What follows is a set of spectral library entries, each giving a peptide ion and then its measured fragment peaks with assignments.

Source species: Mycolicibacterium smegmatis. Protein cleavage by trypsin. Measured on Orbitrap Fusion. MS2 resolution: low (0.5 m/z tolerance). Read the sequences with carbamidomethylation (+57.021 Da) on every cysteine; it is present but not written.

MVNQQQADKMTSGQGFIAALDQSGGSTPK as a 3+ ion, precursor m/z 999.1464
129.1 38 y1-H2O
147.2 34 y1
175.2 41
185.2 36
203.1 40 a2
231.0 29 b2
243.1 38
244.2 38 y2
315.1 31
345.3 45 y3
489.3 29 y5
584.4 30 b5-NH3
589.4 33
601.4 53 b5
633.4 40 y7
671.3 31
712.3 27 b6-NH3
729.4 45 b6
761.4 45 y8
801.5 32
803.0 42 b15(2+)
829.7 38
853.6 27
867.4 34
876.4 100 y9
877.5 30 y9 iso1
898.7 37
961.0 33
969.5 31
971.5 34
981.5 33
989.5 80 y10
990.3 36 y10 iso1
1060.5 60 y11
1061.6 43 y11 iso1
1120.6 37
1131.6 97 y12
1132.6 58 y12 iso1
1244.6 41 y13
1245.6 29 y13 iso1
Estimated probability: 99%

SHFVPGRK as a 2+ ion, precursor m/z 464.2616
129.2 11 y1-H2O
149.1 9
152.1 5
166.1 9
167.0 11
175.1 12
179.1 5
195.1 11
197.1 22 a2
207.1 7 b2-H2O
208.1 24 b2-NH3
223.0 9
224.2 5
225.1 100 b2
226.2 6
269.2 5
282.1 5
312.2 7
329.2 22
343.0 36
356.6 8
359.1 10
360.1 11 y3
361.0 45
372.2 33 b3
373.4 8 b3 iso1
420.9 10 y7(2+)
428.2 11
431.1 15
440.4 21 y4-NH3
456.1 5
457.3 36 y4
458.3 5 y4 iso1
556.4 29 y5
557.2 9 y5 iso1
575.5 35
576.3 5
687.4 4
703.5 72 y6
704.5 17 y6 iso1
Estimated probability: 99%

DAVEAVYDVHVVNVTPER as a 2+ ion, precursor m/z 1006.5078
159.1 25 a2
185.2 56
187.1 64 b2
213.2 40
229.2 28
241.1 25
286.2 78 b3
300.2 48
361.3 26
384.3 29 y3-NH3
387.2 32 a4
401.2 58 y3
415.1 69 b4
432.2 66
458.2 24 a5
486.3 100 b5
487.2 34 b5 iso1
525.7 28 y9(2+)
531.3 41
585.3 38 b6
586.3 25
714.7 37 y12(2+)
715.4 47 y6
717.5 45
814.5 86 y7
815.4 38 y7 iso1
864.6 25
902.6 29
914.6 38
1050.6 99 y9
1051.7 53 y9 iso1
1106.7 26
1149.7 42 y10
1150.7 27 y10 iso1
1264.7 36 y11
1265.7 28 y11 iso1
1326.7 36
1327.7 47
1427.7 30 y12
1428.8 25 y12 iso1
Estimated probability: 99%

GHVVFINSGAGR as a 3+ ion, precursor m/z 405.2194
120.2 27 immonium F
129.2 18
135.1 18
136.1 100
137.1 9
141.1 30
149.1 7
157.1 7 y1-H2O
158.1 9 y1-NH3
171.2 6
175.1 34 y1
193.1 16
195.1 17 b2
207.2 8
221.2 31
223.1 9
224.0 7
227.1 8
232.2 6 y2
249.1 14
251.2 29
279.2 10
294.2 22 b3
305.3 7
336.2 10
348.3 7
360.2 11 y4
370.4 9
384.2 13 b7(2+)
393.3 9 b4
401.3 39
419.7 12
447.3 12 y5
514.3 7
530.3 15
540.3 6 b5
544.3 7 y6-NH3
561.3 21 y6
605.4 6
662.4 14
Estimated probability: 99%

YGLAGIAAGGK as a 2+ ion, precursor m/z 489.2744
120.3 25
129.1 51 y1-H2O
130.1 23
136.1 56
143.1 47
147.1 31 y1
171.1 18
175.1 19
191.1 50
197.2 20
201.2 20
213.1 17
214.1 29
215.2 35
221.1 28 b2
242.1 28
243.2 26
261.1 24 y3
276.2 17
294.2 55
305.4 54
315.2 30
343.2 17
391.2 35
403.3 17 y5
408.3 66
426.4 16
507.3 49
540.3 32
573.3 37 y7
575.4 20 b6
608.4 100
609.4 19
646.4 22 b7
719.5 48
720.4 22
737.4 84
738.4 23
761.4 53
907.6 25
Estimated probability: 99%